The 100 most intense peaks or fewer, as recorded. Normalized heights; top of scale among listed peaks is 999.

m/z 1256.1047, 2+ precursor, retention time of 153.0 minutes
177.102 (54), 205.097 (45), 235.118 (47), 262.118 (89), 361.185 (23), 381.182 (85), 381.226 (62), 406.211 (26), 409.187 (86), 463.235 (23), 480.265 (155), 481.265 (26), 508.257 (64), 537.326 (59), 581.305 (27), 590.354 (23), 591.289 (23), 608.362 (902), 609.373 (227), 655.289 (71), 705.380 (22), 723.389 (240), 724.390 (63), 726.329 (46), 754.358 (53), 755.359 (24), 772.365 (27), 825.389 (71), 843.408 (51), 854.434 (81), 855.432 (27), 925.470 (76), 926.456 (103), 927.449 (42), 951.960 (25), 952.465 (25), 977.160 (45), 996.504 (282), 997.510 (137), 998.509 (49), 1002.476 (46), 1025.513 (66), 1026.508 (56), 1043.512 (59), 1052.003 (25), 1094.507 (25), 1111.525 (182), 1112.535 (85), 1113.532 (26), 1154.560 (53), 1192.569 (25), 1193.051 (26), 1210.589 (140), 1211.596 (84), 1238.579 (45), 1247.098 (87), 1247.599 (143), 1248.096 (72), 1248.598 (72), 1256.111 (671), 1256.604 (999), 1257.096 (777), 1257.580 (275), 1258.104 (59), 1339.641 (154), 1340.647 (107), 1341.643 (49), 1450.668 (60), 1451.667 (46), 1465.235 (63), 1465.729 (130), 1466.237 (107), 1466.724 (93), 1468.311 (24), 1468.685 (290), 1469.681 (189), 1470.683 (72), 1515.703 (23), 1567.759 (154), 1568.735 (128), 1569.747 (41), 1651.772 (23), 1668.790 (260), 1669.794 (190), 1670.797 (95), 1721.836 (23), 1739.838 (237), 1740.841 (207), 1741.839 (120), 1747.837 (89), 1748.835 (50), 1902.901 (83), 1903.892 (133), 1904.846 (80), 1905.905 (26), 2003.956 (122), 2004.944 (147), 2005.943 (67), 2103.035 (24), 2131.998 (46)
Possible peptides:
1. GFGFVTYATVEEVDAAMN(+0.98)ARPHK, probability 99%
Chemical formula: C112H167N29O35S; Calculated mass: 2510.1900 Da; Explained intensity: 83%; Observed mass: 2510.195 Da; Order not fixed by the main ion series: G1-F2, P21-K23
Matched peaks:
| m/z | ion |
|---|---|
| 1256.604 | precursor++ isotope |
| 608.362 | y5+ |
| 1257.096 | precursor++ 2nd isotope |
| 1256.111 | precursor++ |
| 1468.685 | y13+ |
| 996.504 | y9+ |
| 1668.790 | y15+ |
| 723.389 | y6+ |
| 1739.838 | y16+ |
| 1740.841 | y16+ isotope |
| 1669.794 | y15+ isotope |
| 1469.681 | y13+ isotope |
| 1111.525 | y10+ |
| 1339.641 | y12+ |
| 1567.759 | y14+ |
| 2004.944 | y18+ isotope |
| 1247.599 | precursor-H2O++ isotope |
| 1210.589 | y11+ |
| 997.510 | y9+ isotope |
| 1903.892 | y17+ isotope |
| 1568.735 | b15-H2O+ |
| 2003.956 | y18+ |
| 1741.839 | y16+ 2nd isotope |
| 1340.647 | y12+ isotope |
| 926.456 | b9-H2O+ |
| 1670.797 | y15+ 2nd isotope |
| 262.118 | b3+ |
| 1247.098 | precursor-H2O++ |
| 409.187 | b4+ |
| 1112.535 | y10+ isotope |
| 1211.596 | y11+ isotope |
| 1902.901 | y17+ |
| 854.434 | y7+ |
| 925.470 | y8+ |
| 1248.096 | precursor-H2O++ 2nd isotope |
| 1248.598 | precursor-H2O++ 3rd isotope |
| 1470.683 | y13+ 2nd isotope |
| 825.389 | b8-H2O+ |
| 2005.943 | y18+ 2nd isotope |
| 1025.513 | b10-H2O+ |
| 508.257 | b5+ |
| 724.390 | y6+ isotope |
| 381.226 | y3+ |
| 1450.668 | y13-H2O+ |
| 1043.512 | b10+ |
| 537.326 | y4+ |
| 1026.508 | b10-H2O+ isotope |
| 177.102 | a2+ |
| 1154.560 | b11-H2O+ |
| 754.358 | b7-H2O+ |
| 843.408 | b8+ |
| 1341.643 | y12+ 2nd isotope |
| 998.509 | y9+ 2nd isotope |
| 235.118 | internal-PH |
| 726.329 | y13-NH3++ |
| 1002.476 | y18++ |
| 1451.667 | y13-H2O+ isotope |
| 205.097 | b2+ |
| 1569.747 | b15-H2O+ isotope |
| 772.365 | b7+ |
| 855.432 | y7+ isotope |
| 1113.532 | y10+ 2nd isotope |
| 951.960 | y17++ |
| 952.465 | y17++ isotope |
| 1094.507 | y10-NH3+ |
| 1192.569 | y11-H2O+ |
| 1052.003 | y19++ |
| 2103.035 | y19+ |
| 755.359 | b7-H2O+ isotope |
| 1515.703 | b14+ |
| 1651.772 | y15-NH3+ |
| 1721.836 | y16-H2O+ |
| 591.289 | b6-H2O+ |

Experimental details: The material is from Homo sapiens. Experimental condition: strain: LoVo. The proteins underwent trypsin digestion. The peptide ions were fragmented by HCD.